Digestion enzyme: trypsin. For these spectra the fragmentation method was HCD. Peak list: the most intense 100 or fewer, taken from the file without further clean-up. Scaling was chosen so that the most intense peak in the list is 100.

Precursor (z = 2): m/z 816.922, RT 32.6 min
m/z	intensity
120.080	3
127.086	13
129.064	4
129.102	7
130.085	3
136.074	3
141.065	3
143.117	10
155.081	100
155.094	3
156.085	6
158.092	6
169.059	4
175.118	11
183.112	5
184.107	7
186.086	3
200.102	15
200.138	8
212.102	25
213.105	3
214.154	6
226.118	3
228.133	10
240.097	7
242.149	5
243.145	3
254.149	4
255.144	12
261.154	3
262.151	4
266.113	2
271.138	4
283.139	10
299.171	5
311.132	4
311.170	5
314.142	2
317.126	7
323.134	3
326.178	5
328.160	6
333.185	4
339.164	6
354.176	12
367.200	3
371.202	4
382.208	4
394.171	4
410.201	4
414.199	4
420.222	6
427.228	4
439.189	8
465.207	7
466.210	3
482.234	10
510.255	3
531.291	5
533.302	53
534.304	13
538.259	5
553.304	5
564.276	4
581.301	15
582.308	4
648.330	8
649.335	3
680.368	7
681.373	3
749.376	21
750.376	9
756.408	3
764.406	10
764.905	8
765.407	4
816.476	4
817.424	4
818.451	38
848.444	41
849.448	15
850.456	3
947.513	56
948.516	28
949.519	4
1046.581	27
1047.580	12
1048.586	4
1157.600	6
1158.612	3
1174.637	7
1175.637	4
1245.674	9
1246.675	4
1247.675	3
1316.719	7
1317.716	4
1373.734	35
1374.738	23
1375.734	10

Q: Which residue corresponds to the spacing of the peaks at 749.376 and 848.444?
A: Gap: 99.068 | Match: valine (V) | Residue mass: 99.068

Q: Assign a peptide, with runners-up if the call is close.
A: (cam)-AMGAAQVVVTDLSASR
Probability: 0.90

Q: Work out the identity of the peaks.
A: 175.12 [y1], 262.15 [y2], 333.19 [y3], 420.22 [y4], 533.30 [y5], 648.33 [y6], 749.38 [y7], 848.44 [y8], 947.51 [y9], 1046.58 [y10], 1174.64 [y11], 1245.67 [y12], 1316.72 [y13], 1373.73 [y14], 129.06 [b1], 317.13 [b3], 158.09 [y1-NH3], 200.10 [internal-GAA], 271.14 [internal-AAQ], 299.17 [internal-AQV], 328.16 [internal-GAAQ], 534.30 [y5 M+1], 649.34 [y6 M+1], 750.38 [y7 M+1], 849.45 [y8 M+1], 850.46 [y8 M+2], 948.52 [y9 M+1], 949.52 [y9 M+2], 1047.58 [y10 M+1], 1048.59 [y10 M+2], 1175.64 [y11 M+1], 1246.68 [y12 M+1], 1247.68 [y12 M+2], 1317.72 [y13 M+1], 1374.74 [y14 M+1], 1375.73 [y14 M+2]

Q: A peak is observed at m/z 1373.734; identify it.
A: The peak at m/z 1373.734 is the ion y14, which here means the last 14 residues (GAAQVVVTDLSASR), charge 1+.

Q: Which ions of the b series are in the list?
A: b1 and b3.

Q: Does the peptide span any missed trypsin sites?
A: None were missed.